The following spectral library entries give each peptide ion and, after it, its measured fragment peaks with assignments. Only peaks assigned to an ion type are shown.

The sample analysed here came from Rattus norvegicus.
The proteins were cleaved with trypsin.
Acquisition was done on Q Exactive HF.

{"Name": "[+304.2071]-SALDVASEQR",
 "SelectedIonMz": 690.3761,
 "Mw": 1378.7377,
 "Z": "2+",
 "peaks": {"158.092": [2, "y_1-NH3"], "175.119": [8, "y_1"], "286.151": [3, "y_2-NH3"], "303.177": [15, "y_2"], "305.214": [3, "intact tag"], "392.246": [4, "b_1"], "463.284": [3, "b_2"], "502.226": [1, "y_4-NH3"], "519.252": [1, "y_4"], "576.368": [3, "b_3"], "590.289": [2, "y_5"], "681.371": [3, "parent-H2O++"], "787.357": [1, "y_7-NH3"], "790.463": [8, "b_5"], "804.385": [4, "y_7"], "861.500": [7, "b_6"], "917.469": [3, "y_8"], "930.522": [2, "b_7-H2O"], "948.533": [3, "b_7"], "988.506": [4, "y_9"], "1059.565": [2, "b_8-H2O"], "1077.575": [4, "b_8"], "1379.745": [100, "parent"]}}
Certainty: 0.99

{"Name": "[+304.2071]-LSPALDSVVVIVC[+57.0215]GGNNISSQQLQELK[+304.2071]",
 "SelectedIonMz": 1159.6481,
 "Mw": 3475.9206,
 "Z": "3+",
 "peaks": {"199.144": [2, "internal VV"], "213.160": [2, "internal VI"], "305.214": [3, "intact tag"], "312.228": [2, "internal VVI"], "389.124": [2, "internal C[+57.0215]GGN"], "397.208": [4, "internal PALD"], "418.298": [11, "b_1"], "451.320": [40, "y_1"], "505.331": [18, "b_2"], "564.404": [26, "y_2"], "673.422": [30, "b_4"], "693.447": [26, "y_3"], "786.505": [29, "b_5"], "803.492": [2, "y_4-H2O"], "804.479": [7, "y_4-NH3"], "821.505": [29, "y_4"], "883.520": [3, "b_6-H2O"], "901.532": [32, "b_6"], "934.589": [25, "y_5"], "960.567": [3, "a_7"], "970.553": [57, "b_7-H2O"], "988.563": [48, "b_7"], "1045.624": [5, "y_6-NH3"], "1059.637": [8, "a_8"], "1062.648": [17, "y_6"], "1069.621": [85, "b_8-H2O"], "1087.632": [66, "b_8"], "1168.689": [3, "b_9-H2O"], "1173.682": [4, "y_7-NH3"], "1186.700": [100, "b_9"], "1190.708": [9, "y_7"], "1257.774": [2, "a_10"], "1277.739": [16, "y_8"], "1285.769": [73, "b_10"], "1347.749": [5, "y_9-NH3"], "1364.771": [41, "y_9"], "1398.853": [36, "b_11"], "1477.857": [7, "y_10"], "1497.922": [17, "b_12"], "1591.900": [4, "y_11"], "1657.957": [3, "b_13"], "1762.964": [2, "y_13"], "1802.966": [2, "y_14-NH3"], "1819.988": [5, "y_14"], "1962.991": [2, "y_15-NH3"], "1980.015": [4, "y_15"], "2079.083": [2, "y_16"], "2113.164": [5, "b_18"]}}
Certainty: 0.99

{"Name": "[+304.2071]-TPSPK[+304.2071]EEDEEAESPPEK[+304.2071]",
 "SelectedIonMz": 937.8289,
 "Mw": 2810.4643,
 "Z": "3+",
 "peaks": {"305.214": [8, "intact tag"], "378.267": [5, "a_1"], "406.262": [28, "b_1"], "451.320": [15, "y_1"], "580.362": [4, "y_2"], "590.347": [9, "b_3"], "677.415": [31, "y_3"], "774.467": [100, "y_4"], "843.488": [3, "y_5-H2O"], "861.501": [25, "y_5"], "972.532": [4, "y_6-H2O"], "990.542": [7, "y_6"], "1061.579": [7, "y_7"], "1119.703": [4, "b_5"], "1190.626": [3, "y_8"], "1248.744": [6, "b_6"], "1377.788": [5, "b_7"], "1434.696": [3, "y_10"], "1492.814": [24, "b_8"], "1545.724": [6, "y_11-H2O"], "1621.854": [9, "b_9"], "1722.900": [4, "a_10"], "1750.898": [21, "b_10"], "1821.934": [19, "b_11"], "1922.984": [5, "a_12"], "1950.978": [30, "b_12"], "2020.001": [14, "b_13-H2O"], "2038.009": [31, "b_13"], "2222.132": [10, "y_14"], "2361.154": [3, "b_16"], "2388.209": [3, "y_16-H2O"], "2406.215": [24, "y_16"], "2811.471": [96, "parent"]}}
Certainty: 0.99